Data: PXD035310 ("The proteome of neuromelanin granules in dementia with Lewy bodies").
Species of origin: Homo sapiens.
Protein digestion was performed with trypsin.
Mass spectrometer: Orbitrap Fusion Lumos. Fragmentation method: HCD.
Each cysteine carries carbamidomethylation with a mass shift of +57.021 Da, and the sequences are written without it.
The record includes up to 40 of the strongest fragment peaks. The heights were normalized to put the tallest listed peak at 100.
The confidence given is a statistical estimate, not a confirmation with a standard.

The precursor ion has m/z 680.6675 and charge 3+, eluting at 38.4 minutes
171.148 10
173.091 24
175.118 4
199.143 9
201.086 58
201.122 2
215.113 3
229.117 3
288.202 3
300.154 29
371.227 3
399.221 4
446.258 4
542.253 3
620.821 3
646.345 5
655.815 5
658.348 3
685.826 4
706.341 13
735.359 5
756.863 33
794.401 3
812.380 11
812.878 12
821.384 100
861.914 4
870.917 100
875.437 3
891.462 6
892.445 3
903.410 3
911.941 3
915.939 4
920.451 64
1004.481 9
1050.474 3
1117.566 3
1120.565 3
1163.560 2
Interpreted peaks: internal VV-28 = 171.148, a2 = 173.091, y1 = 175.118, internal VV = 199.143, b2 = 201.086, internal EV-28 = 201.122, internal EV = 229.117, b3 = 300.154, a4 = 371.227, b4 = 399.221, y8(2+) = 542.253, y10(2+) = 655.815, y11(2+) = 706.341, y12(2+) = 756.863, y13-18(2+) = 812.380, y13-17(2+) = 812.878, y13(2+) = 821.384, y14-18(2+) = 861.914, y14(2+) = 870.917, y7-17 = 903.410, y15-17(2+) = 911.941
Candidate: AEVVETTQVYTEEETRR - 99%
Modified residues: none; Calculated monoisotopic mass: 2038.9807 Da; Error: -0.0 ppm; Protein match: Plectin (PLEC, Q15149); Protein positions: 3686-3702; Residues whose order the peaks leave open: A1-E2, Q8-V9, Y10-R16